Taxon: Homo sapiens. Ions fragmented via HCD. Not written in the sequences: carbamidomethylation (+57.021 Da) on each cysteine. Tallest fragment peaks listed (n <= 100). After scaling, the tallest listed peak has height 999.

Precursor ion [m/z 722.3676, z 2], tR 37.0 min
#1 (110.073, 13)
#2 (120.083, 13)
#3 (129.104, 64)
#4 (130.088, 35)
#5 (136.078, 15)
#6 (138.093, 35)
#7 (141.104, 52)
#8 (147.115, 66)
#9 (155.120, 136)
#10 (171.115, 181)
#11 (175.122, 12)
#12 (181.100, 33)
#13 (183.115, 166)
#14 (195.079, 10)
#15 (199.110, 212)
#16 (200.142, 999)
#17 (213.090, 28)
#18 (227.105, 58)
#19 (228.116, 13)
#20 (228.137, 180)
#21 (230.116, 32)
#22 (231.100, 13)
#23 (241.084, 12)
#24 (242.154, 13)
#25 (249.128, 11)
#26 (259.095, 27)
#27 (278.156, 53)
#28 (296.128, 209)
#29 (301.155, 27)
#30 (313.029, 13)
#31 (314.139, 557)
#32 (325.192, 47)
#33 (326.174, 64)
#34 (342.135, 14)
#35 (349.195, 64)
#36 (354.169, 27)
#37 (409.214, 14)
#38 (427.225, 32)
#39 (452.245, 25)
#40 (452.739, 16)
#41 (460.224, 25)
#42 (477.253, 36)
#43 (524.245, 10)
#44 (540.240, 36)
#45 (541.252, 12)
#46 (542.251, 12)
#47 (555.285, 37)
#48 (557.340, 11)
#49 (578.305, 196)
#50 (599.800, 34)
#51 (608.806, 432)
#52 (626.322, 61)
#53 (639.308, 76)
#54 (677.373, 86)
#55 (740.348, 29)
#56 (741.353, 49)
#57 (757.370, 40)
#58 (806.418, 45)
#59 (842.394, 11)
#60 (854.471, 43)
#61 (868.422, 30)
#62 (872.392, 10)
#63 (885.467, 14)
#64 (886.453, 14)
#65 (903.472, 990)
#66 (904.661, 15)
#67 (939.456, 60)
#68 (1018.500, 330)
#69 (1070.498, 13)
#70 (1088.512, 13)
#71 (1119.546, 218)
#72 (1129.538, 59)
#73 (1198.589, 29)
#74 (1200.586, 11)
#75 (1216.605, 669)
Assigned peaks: 147.115 -> y1 | 278.156 -> y2 | 349.195 -> y3 | 477.253 -> y4 | 578.305 -> y5 | 677.373 -> y6 | 806.418 -> y7 | 903.472 -> y8 | 1018.500 -> y9 | 1119.546 -> y10 | 1216.605 -> y11 | 608.806 -> y11 2+ | 228.137 -> b2 | 325.192 -> b3 | 129.104 -> y1-H2O | 130.088 -> y1-NH3 | 460.224 -> y4-NH3 | 885.467 -> y8-H2O | 886.453 -> y8-NH3 | 1198.589 -> y11-H2O | 599.800 -> y11-H2O 2+ | 409.214 -> b4-NH3 | 524.245 -> b5-NH3 | 200.142 -> a2 | 171.115 -> internal-PT-CO | 181.100 -> internal-PT-H2O | 199.110 -> internal-PT | 213.090 -> internal-DP | 227.105 -> internal-PE | 230.116 -> internal-TQ | 296.128 -> internal-PTD-H2O | 301.155 -> internal-TQA | 314.139 -> internal-PTD | 326.174 -> internal-PEV | 342.135 -> internal-DPE | 427.225 -> internal-LPTD | 540.240 -> internal-PTDPE | 555.285 -> internal-PEVTQ | 626.322 -> internal-PEVTQA | 639.308 -> internal-PTDPEV
Likeliest peptide: NLPTDPEVTQAMK
Confidence: 99%
Lower-ranked matches: n/a
Mods: none; Molecular formula: C61H102N16O22S; Theoretical neutral mass: 1442.7075 Da; Error: +9.1 ppm; Explained intensity: 86%; Protein: Tyrosine aminotransferase (TAT, P17735); Location: 86-98; Neutral mass: 1442.721 Da; Residues the ladder does not order: N1-L2